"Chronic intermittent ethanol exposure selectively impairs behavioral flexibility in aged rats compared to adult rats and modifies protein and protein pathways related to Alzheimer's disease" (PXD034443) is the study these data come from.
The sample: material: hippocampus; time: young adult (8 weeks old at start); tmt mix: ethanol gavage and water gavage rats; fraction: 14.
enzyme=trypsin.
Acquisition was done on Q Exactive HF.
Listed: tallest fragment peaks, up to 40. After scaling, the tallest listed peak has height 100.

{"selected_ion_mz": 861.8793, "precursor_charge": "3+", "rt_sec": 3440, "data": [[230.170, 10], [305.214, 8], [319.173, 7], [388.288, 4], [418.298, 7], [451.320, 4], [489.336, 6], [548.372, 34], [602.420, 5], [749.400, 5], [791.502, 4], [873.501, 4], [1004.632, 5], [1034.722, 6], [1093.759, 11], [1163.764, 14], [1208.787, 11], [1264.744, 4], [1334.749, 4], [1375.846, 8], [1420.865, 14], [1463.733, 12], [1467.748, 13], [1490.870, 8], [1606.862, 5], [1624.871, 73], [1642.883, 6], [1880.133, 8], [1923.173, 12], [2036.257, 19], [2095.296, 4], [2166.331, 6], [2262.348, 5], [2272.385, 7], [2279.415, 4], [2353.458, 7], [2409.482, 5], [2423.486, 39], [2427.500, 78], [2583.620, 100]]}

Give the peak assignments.
2583.620 (precursor) | 548.372 (y2) | 2036.257 (b10) | 1163.764 (b5) | 1420.865 (y7) | 1923.173 (b9) | 1093.759 (y4) | 1208.787 (y5) | 1375.846 (b7) | 305.214 (whole tag) | 1490.870 (b8) | 418.298 (b1) | 489.336 (b2) | 1034.722 (b4) | 2166.331 (y11) | 602.420 (b3) | 2095.296 (y10) | 873.501 (int. PDDK(tmtpro)I) | 451.320 (y1)

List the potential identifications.
(tmtpro)-LAIK(tmtpro)EPDDK(tmtpro)IPK(tmtpro)
Reliability: very high, 99%

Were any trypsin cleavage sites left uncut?
2 (after K4 and K9).

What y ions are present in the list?
y1, y2, y4, y5, y7, y10 and y11.

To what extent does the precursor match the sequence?
Theoretical m/z = 861.8791, thus error = +0.3 ppm.